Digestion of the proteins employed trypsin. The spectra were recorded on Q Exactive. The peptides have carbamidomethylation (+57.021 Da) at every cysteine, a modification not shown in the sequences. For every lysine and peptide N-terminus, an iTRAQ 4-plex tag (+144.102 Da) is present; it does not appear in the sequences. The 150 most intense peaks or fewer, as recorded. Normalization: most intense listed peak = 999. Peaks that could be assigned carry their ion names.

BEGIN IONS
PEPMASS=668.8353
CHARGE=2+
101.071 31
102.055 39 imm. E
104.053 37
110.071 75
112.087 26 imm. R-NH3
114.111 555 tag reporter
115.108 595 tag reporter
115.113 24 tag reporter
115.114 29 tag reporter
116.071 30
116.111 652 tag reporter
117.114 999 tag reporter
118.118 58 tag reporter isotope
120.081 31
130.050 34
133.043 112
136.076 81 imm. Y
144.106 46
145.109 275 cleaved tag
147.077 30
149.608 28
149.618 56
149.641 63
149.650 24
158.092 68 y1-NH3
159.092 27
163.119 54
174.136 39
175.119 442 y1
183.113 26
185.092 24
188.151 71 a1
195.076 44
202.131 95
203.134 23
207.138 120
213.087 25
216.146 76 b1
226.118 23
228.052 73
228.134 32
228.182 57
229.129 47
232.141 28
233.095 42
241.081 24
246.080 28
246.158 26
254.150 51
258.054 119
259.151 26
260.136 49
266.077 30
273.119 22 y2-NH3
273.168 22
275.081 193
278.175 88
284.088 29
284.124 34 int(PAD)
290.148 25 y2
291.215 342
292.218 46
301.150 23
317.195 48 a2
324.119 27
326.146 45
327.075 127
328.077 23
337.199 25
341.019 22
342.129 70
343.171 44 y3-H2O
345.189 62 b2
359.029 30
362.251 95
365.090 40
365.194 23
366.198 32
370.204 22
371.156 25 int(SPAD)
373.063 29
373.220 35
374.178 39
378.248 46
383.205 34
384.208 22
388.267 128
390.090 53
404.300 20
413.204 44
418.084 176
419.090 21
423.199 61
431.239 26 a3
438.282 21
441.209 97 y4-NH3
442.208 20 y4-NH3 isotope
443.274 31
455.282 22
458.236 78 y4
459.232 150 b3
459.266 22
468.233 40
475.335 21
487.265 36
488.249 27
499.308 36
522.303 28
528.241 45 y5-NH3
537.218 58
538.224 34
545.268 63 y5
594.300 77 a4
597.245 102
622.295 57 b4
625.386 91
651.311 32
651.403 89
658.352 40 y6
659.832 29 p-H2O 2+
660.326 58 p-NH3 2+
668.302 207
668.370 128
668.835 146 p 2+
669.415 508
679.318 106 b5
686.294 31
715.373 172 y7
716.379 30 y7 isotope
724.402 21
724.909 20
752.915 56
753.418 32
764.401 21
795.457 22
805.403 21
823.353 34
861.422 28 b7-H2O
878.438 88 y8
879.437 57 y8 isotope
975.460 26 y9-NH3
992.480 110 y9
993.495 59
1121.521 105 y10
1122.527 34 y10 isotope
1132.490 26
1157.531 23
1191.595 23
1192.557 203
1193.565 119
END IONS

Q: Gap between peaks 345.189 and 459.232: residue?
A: The separation is 114.043, consistent with asparagine (N) at residue mass 114.043.

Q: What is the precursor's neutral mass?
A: It comes to 1335.656 Da, via (m/z − 1.00728) × 2.

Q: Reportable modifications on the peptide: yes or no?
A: No.

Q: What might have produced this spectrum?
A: AENYGISPADR
Probability: 99%
Competing matches: n/a